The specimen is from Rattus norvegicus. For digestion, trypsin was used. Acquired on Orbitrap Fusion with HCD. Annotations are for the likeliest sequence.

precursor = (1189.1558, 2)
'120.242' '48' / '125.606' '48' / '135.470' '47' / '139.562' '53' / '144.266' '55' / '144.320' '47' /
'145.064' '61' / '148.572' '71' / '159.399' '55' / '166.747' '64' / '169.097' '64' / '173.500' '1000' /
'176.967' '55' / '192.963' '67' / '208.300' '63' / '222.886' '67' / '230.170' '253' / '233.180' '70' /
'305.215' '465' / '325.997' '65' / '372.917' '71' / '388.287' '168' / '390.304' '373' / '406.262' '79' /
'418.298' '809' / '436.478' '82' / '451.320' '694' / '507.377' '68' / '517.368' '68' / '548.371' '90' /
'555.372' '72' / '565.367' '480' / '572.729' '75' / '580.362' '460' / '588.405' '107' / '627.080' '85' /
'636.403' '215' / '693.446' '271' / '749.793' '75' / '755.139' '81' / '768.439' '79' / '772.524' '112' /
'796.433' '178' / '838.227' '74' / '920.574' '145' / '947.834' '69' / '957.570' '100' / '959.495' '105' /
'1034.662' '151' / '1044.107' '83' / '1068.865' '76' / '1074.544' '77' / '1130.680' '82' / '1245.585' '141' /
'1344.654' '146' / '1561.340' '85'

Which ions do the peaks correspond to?
m/z 451.320: y1 +K[+304.2071]
m/z 580.362: y2 +E
m/z 693.446: y3 +L
m/z 920.574: y5 +NL
m/z 418.298: b1 +[+304.2071]-L
m/z 565.367: b2 +F
m/z 636.403: b3 +A
m/z 796.433: b4 +C[+57.0215]
m/z 959.495: b5 +Y
m/z 1245.585: b8 +NDG
m/z 1344.654: b9 +V
m/z 390.304: a1
m/z 768.439: a4
m/z 305.215: intact tag

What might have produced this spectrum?
[+304.2071]-LFAC[+57.0215]YNDGVINLLEK[+304.2071]
ID confidence: 0.99
Also possible: nothing close